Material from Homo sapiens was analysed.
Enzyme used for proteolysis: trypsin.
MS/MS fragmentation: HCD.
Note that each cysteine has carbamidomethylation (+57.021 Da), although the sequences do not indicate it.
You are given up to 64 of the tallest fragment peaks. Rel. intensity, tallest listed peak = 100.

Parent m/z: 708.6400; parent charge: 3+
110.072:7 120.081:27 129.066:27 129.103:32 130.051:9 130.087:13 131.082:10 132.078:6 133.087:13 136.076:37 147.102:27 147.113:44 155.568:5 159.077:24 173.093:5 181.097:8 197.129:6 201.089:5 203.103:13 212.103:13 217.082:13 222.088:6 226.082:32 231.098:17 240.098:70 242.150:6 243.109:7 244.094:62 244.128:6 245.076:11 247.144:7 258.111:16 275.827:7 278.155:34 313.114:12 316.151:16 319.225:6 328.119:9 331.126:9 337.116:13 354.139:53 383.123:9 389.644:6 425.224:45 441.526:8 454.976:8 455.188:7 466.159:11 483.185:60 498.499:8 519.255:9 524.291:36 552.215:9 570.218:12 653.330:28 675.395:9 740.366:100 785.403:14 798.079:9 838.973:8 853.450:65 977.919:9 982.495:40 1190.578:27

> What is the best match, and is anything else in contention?
[Gln->pyro-Glu]-QQNESAEDEQELSEVFMK - 99%

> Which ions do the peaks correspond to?
y1 147.11; y2 278.16; y3 425.22; y4 524.29; y5 653.33; y6 740.37; y7 853.45; y8 982.50; b2 240.10; b3 354.14; b4 483.19; b5 570.22; y1-H2O 129.10; y1-NH3 130.09; b2-H2O 222.09; b3-NH3 337.12; b4-NH3 466.16; a2 212.10; a4 455.19; internal SA-CO 131.08; internal SA 159.08; internal AE-CO 173.09; internal AE 201.09; internal ES 217.08; internal NE-H2O 226.08; internal QN 243.11; internal NE 244.09; internal ED 245.08; internal VF 247.14; internal EQ 258.11; internal NES-H2O 313.11; internal SEV 316.15; internal NES 331.13; Imm-F 120.08

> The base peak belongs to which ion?
m/z 740.366, ion y6, the last 6 residues (SEVFMK), charge 1+.

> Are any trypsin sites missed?
Zero missed sites.

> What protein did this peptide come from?
DNA-directed RNA polymerase II subunit RPB4 (POLR2D, O15514), residues 46 to 63.